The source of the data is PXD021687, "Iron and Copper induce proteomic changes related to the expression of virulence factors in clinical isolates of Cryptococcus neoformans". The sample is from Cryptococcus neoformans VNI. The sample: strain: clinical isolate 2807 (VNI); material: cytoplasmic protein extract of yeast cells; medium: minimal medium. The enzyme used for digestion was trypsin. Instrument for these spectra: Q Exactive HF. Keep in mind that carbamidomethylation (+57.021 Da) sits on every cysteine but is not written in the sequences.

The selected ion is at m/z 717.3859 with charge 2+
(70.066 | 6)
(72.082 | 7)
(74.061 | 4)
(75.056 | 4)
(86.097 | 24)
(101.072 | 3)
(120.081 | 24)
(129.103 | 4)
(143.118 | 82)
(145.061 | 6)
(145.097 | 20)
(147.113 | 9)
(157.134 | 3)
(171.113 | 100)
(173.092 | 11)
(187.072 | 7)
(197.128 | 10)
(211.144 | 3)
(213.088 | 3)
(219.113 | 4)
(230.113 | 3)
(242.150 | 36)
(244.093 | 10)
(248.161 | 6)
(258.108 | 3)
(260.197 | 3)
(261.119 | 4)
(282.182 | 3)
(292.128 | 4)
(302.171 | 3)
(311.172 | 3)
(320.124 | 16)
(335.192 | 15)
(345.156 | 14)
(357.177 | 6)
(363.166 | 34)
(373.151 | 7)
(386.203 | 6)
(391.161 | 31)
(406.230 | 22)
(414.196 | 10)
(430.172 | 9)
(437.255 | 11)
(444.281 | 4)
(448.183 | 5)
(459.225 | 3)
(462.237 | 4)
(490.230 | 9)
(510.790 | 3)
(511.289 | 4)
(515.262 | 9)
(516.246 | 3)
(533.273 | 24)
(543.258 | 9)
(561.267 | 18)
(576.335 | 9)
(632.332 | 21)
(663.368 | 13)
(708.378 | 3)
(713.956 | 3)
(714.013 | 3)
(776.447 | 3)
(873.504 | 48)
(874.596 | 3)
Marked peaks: 147.113 y1, 248.161 y2, 335.192 y3, 406.230 y4, 576.335 y6, 663.368 y7, 776.447 y8, 873.504 y9, 437.255 y9^2+, 510.790 y10^2+, 632.332 y13^2+, 171.113 b2, 242.150 b3, 357.177 b4, 414.196 b5, 561.267 b6, 129.103 y1-18, 543.258 b6-18, 143.118 a2, 386.203 a5, 533.273 a6, 708.378 precursor-18^2+, 145.061 int(SG), 187.072 int(AN[Deamidated]), 211.144 int(PL), 244.093 int(AN[Deamidated]G), 320.124 int(N[Deamidated]GF), 391.161 int(AN[Deamidated]GF), 70.066 imm(P), 74.061 imm(T), 86.097 imm(L/I), 120.081 imm(F)
Candidate: GIAN[Deamidated]GFPLSGIASTK
Match probability: 0.99
Modifications: deamidation on N4
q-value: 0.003
Measured neutral mass: 1432.757 Da
Stretches of unproven order: G1-I2, G10-I11